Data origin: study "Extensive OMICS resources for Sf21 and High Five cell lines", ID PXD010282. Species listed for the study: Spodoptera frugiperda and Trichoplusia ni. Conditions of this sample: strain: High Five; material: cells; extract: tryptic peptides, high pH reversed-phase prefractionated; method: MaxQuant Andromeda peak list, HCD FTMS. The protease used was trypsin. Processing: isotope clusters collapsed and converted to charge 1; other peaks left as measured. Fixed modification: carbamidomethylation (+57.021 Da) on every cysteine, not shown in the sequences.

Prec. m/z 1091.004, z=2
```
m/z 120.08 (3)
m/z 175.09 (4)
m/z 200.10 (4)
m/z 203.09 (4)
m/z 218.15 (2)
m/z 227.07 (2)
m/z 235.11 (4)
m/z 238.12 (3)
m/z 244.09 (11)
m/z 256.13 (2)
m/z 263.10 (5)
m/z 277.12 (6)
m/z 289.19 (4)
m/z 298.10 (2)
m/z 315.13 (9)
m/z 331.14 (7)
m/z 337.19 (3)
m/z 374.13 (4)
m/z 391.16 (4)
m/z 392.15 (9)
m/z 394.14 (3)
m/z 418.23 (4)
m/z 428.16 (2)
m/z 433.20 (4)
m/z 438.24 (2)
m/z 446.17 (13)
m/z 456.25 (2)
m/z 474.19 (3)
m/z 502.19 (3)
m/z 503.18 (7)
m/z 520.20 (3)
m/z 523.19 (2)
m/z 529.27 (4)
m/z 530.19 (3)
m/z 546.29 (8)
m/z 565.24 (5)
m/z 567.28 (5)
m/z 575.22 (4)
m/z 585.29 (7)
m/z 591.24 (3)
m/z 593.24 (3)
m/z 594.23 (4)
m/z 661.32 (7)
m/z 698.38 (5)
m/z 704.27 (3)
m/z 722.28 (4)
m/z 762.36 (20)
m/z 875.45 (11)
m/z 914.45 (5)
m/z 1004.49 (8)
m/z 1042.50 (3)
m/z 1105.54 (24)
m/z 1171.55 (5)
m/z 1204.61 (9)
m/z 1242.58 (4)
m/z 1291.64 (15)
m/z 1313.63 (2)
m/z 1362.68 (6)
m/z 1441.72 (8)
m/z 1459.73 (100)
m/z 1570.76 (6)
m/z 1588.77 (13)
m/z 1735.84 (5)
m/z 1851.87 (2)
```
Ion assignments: 1459.73 is y(14); 1105.54 is y(10); 762.36 is y(7); 1291.64 is y(12); 1588.77 is y(15); 446.17 is b(4); 875.45 is y(8); 244.09 is int QD; 315.13 is int AQD; 392.15 is int DFE; 1204.61 is y(11); 1441.72 is y(14)-18; 1004.49 is y(9); 546.29 is y(5); 331.14 is b(3); 585.29 is int PASVTE; 661.32 is y(6); 1362.68 is y(13); 1570.76 is y(15)-18; 277.12 is int FE; 263.10 is int DF; 1735.84 is y(16); 565.24 is a(5); 722.28 is b(6); 374.13 is int DFE-18; 391.16 is int QDF; 203.09 is b(2); 418.23 is y(4); 175.09 is a(2); 235.11 is int DF-28; 200.10 is int AQ; 289.19 is y(3); 520.20 is int QDFE; 120.08 is F immonium; 593.24 is b(5); 238.12 is int PAS-18; 474.19 is int TDQE; 704.27 is b(6)-18; 256.13 is int PAS; 456.25 is int PASVT; 218.15 is y(2)
Rank 1: MAQDFEPASVTEITDQEAAK [very strong, 99%]
PTMs: none | Chemical formula: C92H145N23O36S | Theoretical neutral mass: 2179.9943 Da | Cleavages seen: 17 of 19 | Protein match: Nuclear migration protein nudC (LOC113494922, A0A7E5VLS0) | Observed mass: 2179.993 Da